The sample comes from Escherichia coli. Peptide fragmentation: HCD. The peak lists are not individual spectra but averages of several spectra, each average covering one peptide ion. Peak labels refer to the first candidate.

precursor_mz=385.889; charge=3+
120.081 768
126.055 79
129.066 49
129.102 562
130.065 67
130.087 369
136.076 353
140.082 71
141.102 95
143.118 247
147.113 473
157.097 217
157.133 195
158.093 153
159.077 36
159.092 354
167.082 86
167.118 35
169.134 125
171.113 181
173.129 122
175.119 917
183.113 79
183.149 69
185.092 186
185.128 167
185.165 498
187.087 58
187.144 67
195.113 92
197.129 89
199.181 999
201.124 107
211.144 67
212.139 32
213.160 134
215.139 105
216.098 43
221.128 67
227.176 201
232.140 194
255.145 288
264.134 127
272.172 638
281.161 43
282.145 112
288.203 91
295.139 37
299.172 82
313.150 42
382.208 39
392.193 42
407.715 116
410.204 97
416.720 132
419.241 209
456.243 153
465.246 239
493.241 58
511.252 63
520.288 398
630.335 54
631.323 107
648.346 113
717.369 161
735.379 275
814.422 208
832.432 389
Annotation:
175.119 y1
272.172 y2
419.241 y3
520.288 y4
648.346 y5
735.379 y6
832.432 y7
416.720 y7^2+
465.246 y8^2+
227.176 b2
158.093 y1-NH3
255.145 y2-NH3
630.335 y5-H2O
631.323 y5-NH3
717.369 y6-H2O
814.422 y7-H2O
407.715 y7-H2O^2+
456.243 y8-H2O^2+
199.181 a2
157.097 int. PS-CO
167.082 int. PS-H2O
167.118 int. PP-CO
183.149 int. IP-CO
185.092 int. PS
195.113 int. PP
211.144 int. IP
216.098 int. SQ
264.134 int. PPS-H2O
282.145 int. PPS
295.139 int. PSQ-H2O
313.150 int. PSQ
410.204 int. PPSQ
511.252 int. PPSQT
120.081 F immonium
Peptide matches:
1. LIPPSQTFPR 99%
Molecular formula: C54H86N14O14; Calculated monoisotopic mass: 1154.6448 Da; Intensity explained: 59%; Source protein: Transaldolase A (talA, P0A867); Protein's organism: Escherichia coli; Residues the ladder does not order: none